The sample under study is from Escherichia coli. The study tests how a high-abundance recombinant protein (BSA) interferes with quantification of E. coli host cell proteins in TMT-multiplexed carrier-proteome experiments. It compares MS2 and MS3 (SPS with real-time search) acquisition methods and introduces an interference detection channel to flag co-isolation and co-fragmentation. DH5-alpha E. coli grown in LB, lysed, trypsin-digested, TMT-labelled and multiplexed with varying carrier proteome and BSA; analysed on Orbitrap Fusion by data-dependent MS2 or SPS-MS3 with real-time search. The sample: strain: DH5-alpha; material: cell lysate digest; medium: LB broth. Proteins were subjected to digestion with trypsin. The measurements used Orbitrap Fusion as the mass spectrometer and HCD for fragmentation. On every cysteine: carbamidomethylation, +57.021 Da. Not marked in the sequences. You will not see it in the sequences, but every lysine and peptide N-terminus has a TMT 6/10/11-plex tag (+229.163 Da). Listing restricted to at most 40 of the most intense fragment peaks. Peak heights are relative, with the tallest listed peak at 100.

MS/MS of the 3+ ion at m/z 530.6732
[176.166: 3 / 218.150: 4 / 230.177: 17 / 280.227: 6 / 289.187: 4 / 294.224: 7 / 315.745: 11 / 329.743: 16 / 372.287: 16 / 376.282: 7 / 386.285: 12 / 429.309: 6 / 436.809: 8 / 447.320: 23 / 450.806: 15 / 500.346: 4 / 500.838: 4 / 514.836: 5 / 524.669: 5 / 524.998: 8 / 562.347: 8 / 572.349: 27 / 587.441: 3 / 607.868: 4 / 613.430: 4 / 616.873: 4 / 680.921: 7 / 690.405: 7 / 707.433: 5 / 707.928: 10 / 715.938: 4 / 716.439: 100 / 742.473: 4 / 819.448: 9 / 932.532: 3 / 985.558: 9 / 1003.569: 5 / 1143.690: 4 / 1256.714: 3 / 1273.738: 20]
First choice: KAIEQDAK
Conf.: near certain, 99%
Modifications: only the fixed ones; Bond coverage: 7 of 7; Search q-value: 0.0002; Observed mass: 1588.998 Da; Order taken from the database: none
Fragment matches: 294.224 -> b1^2+, 329.743 -> b2^2+, 376.282 -> y1, 386.285 -> b3^2+, 429.309 -> y2-H2O, 447.320 -> y2, 450.806 -> b4^2+, 514.836 -> b5^2+, 524.669 -> parent-H2O^3+, 524.998 -> parent-NH3^3+, 562.347 -> y3, 572.349 -> b6^2+, 587.441 -> b1, 607.868 -> b7^2+, 690.405 -> y4, 819.448 -> y5, 932.532 -> y6, 985.558 -> y7-H2O, 1003.569 -> y7, 1143.690 -> b6